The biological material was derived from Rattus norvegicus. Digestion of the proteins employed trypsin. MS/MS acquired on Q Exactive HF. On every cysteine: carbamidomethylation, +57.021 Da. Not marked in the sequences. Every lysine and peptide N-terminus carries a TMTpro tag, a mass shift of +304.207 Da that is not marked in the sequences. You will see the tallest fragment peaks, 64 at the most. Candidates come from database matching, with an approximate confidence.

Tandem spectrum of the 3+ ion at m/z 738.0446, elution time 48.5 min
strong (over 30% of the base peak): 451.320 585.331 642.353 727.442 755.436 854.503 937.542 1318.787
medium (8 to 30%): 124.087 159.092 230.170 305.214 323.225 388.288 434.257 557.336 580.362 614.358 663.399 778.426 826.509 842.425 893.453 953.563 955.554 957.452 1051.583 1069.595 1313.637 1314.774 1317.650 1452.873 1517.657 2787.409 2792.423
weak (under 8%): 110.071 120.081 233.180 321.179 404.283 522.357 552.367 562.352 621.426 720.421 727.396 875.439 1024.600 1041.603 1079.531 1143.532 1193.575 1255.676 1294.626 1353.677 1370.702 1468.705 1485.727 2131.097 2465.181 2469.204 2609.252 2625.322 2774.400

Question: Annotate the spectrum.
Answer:
451.32	y1 +K
580.36	y2 +E
727.40	y3 +M[Oxidation]
842.43	y4 +D
957.45	y5 +D
1143.53	y6 +W
434.26	b1 +E
854.50	b5
955.55	b6 +T
1069.60	b7 +N
1255.68	b8 +W
1370.70	b9 +D
1485.73	b10 +D
562.35	y2-H2O
663.40	y3-CH4SO
778.43	y4-CH4SO
893.45	y5-CH4SO
1079.53	y6-CH4SO
1193.58	y7-CH4SO
1294.63	y8-CH4SO
937.54	b6-H2O
1051.58	b7-H2O
1353.68	b9-NH3
1468.71	b10-NH3
826.51	a5
1041.60	a7
110.07	imm(H)
159.09	imm(W)
305.21	tag ion

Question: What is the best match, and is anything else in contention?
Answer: EHGIITNWDDM[Oxidation]EK (very high, 99%)

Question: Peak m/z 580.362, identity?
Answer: The identity of the m/z 580.362 peak is y2: the last 2 residues (EK), charge 1+.